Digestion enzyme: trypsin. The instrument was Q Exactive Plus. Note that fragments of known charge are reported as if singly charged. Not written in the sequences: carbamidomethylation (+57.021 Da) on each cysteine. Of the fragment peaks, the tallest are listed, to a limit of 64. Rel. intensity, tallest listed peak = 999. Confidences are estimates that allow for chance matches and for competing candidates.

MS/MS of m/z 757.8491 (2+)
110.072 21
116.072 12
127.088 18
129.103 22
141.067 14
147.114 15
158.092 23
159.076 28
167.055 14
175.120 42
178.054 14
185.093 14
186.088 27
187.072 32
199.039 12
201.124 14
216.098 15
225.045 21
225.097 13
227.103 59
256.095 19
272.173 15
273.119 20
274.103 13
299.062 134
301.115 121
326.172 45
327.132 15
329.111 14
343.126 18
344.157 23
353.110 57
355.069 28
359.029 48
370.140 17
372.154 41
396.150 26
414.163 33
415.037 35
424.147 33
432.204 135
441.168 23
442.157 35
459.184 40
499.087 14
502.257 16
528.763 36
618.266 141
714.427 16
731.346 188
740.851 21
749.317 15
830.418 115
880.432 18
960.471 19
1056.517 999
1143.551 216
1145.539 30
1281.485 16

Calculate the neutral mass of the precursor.
The value is 1513.684 Da, the product of (m/z − 1.00728) and 2.

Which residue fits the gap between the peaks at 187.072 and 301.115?
The interval measures 114.043 and matches asparagine (N), residue mass 114.043.

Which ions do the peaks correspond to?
{"y1": 175.120, "y2": 272.173, "y3": 432.204, "y5": 618.266, "y6": 731.346, "y7": 830.418, "y9": 1056.517, "y9++": 528.763, "y10": 1143.551, "b2": 187.072, "b3": 301.115, "b4": 372.154, "b5": 459.184, "y1-NH3": 158.092, "b5-NH3": 442.157, "a2": 159.076, "a3": 273.119, "a4": 344.157, "internal-SP": 185.093, "internal-NA": 186.088, "internal-PE": 227.103, "internal-PEV": 326.172}

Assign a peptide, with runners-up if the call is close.
1. ADNASPEVIADCPR | 99%

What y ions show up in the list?
y1, y2, y3, y5, y6, y7, y9 and y10.

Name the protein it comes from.
Quinoprotein glucose dehydrogenase (WP5S18C02_09050, A0A6S5K6L1), residues 275 to 288; number of other genes with the same peptide: 4.

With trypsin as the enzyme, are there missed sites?
No missed cleavages.